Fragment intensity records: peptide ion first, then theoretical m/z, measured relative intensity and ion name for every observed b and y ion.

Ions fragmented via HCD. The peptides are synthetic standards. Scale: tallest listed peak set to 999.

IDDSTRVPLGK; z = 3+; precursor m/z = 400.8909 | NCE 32
#1 (147.113, 397) y(1)
#2 (204.134, 999) y(2)
#3 (207.639, 6) y(4)^2
#4 (229.118, 102) b(2)
#5 (317.218, 106) y(3)
#6 (335.224, 7) y(6)^2
#7 (344.667, 7) b(6)^2
#8 (385.748, 36) y(7)^2
#9 (394.201, 7) b(7)^2
#10 (414.271, 341) y(4)
#11 (429.264, 374) y(8)^2
#12 (442.727, 9) b(8)^2
#13 (486.777, 391) y(9)^2
#14 (513.340, 64) y(5)
#15 (544.291, 911) y(10)^2
#16 (669.441, 60) y(6)
#17 (688.326, 16) b(6)
#18 (770.488, 103) y(7)
#19 (787.394, 13) b(7)
#20 (884.447, 362) b(8)
#21 (972.547, 9) y(9)

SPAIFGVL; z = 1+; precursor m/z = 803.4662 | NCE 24
#1 (185.092, 9) b(2)
#2 (231.170, 9) y(2)
#3 (256.129, 129) b(3)
#4 (288.192, 7) y(3)
#5 (369.213, 307) b(4)
#6 (435.260, 114) y(4)
#7 (516.282, 296) b(5)
#8 (548.344, 57) y(5)
#9 (573.303, 239) b(6)
#10 (619.381, 11) y(6)
#11 (672.372, 999) b(7)
#12 (716.434, 10) y(7)

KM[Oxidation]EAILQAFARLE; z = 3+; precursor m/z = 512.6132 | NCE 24
#1 (148.060, 114) y(1)
#2 (261.145, 43) y(2)
#3 (276.138, 8) b(2)
#4 (295.154, 19) b(5)^2
#5 (318.179, 187) y(5)^2
#6 (351.696, 301) b(6)^2
#7 (353.698, 115) y(6)^2
#8 (405.180, 8) b(3)
#9 (415.726, 386) b(7)^2
#10 (417.246, 96) y(3)
#11 (417.727, 147) y(7)^2
#12 (451.244, 278) b(8)^2
#13 (474.269, 86) y(8)^2
#14 (476.217, 81) b(4)
#15 (488.283, 459) y(4)
#16 (524.778, 22) b(9)^2
#17 (589.301, 999) b(5)
#18 (630.851, 7) y(11)^2
#19 (635.351, 741) y(5)
#20 (638.348, 72) b(11)^2
#21 (694.890, 84) b(12)^2
#22 (702.385, 510) b(6)
#23 (706.388, 926) y(6)
#24 (830.444, 134) b(7)
#25 (834.447, 208) y(7)
#26 (901.481, 121) b(8)

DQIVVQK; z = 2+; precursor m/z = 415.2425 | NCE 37
#1 (147.113, 881) y(1)
#2 (244.093, 999) b(2)
#3 (275.171, 623) y(2)
#4 (357.177, 108) b(3)
#5 (374.240, 692) y(3)
#6 (473.308, 434) y(4)
#7 (586.392, 198) y(5)

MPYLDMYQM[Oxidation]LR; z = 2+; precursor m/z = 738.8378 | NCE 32
#1 (175.119, 149) y(1)
#2 (229.101, 247) b(2)
#3 (288.203, 74) y(2)
#4 (392.164, 999) b(3)
#5 (435.238, 91) y(3)
#6 (505.248, 128) b(4)
#7 (543.260, 17) y(8)^2
#8 (563.297, 204) y(4)
#9 (620.275, 189) b(5)
#10 (624.791, 26) y(9)^2
#11 (673.318, 579) y(10)^2
#12 (726.360, 387) y(5)
#13 (751.315, 34) b(6)
#14 (857.401, 410) y(6)
#15 (914.379, 9) b(7)
#16 (972.428, 962) y(7)
#17 (1042.437, 11) b(8)
#18 (1085.512, 738) y(8)
#19 (1248.575, 471) y(9)
#20 (1345.628, 155) y(10)